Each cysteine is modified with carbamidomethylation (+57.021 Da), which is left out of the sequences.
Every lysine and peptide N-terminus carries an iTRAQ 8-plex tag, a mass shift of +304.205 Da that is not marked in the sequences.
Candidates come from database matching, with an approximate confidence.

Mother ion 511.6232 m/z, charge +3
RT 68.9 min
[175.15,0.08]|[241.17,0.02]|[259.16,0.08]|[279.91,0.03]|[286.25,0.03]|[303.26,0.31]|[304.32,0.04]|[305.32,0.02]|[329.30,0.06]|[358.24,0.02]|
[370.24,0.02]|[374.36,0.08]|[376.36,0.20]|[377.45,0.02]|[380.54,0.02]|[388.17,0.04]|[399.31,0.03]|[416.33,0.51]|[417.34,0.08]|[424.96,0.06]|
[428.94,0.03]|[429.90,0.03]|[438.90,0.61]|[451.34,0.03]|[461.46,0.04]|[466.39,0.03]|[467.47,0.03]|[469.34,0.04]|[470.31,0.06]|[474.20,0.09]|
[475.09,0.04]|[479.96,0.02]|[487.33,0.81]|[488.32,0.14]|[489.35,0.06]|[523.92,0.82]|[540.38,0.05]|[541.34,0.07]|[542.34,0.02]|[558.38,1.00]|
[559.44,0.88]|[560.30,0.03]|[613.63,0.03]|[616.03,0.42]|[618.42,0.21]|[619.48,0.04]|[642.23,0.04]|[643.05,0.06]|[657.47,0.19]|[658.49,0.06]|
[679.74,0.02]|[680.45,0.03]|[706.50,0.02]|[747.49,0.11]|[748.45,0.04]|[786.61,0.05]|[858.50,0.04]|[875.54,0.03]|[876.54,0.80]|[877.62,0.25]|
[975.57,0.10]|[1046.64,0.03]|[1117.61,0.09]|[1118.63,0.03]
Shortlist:
1. ALEEEVAALQR: firm
Mods: only the fixed ones; Chemical formula: C59[13C]7H113N18[15N]O22; Theoretical neutral mass: 1531.8513 Da; Intensity explained: 77%; Backbone bonds with an ion: 9 of 10; Measured neutral mass: 1531.848 Da
Identified fragments:
* 175.15 = y1
* 303.26 = y2
* 416.33 = y3
* 487.33 = y4
* 558.38 = y5
* 279.91 = y5^2
* 657.47 = y6
* 329.30 = y6^2
* 786.61 = y7
* 376.36 = b1
* 618.42 = b3
* 747.49 = b4
* 876.54 = b5
* 438.90 = b5^2
* 975.57 = b6
* 1046.64 = b7
* 523.92 = b7^2
* 1117.61 = b8
* 616.03 = b9^2
* 399.31 = y3-NH3
* 469.34 = y4-H2O
* 470.31 = y4-NH3
* 541.34 = y5-NH3
* 858.50 = b5-H2O
* 461.46 = a2
* 377.45 = b1 M+1
* 417.34 = y3 M+1
* 542.34 = y5-NH3 M+1
* 619.48 = b3 M+1
* 658.49 = y6 M+1
* 748.45 = b4 M+1
* 877.62 = b5 M+1
* 1118.63 = b8 M+1

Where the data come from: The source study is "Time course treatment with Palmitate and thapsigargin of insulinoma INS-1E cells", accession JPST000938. Species sampled: Rattus rattus. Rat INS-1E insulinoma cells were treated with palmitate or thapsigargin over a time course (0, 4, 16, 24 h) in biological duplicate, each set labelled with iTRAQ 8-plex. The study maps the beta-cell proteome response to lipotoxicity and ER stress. The peptides result from digestion with trypsin. These are CID spectra acquired on LTQ Orbitrap Velos. Fragment m/z values are accurate only to about 0.5.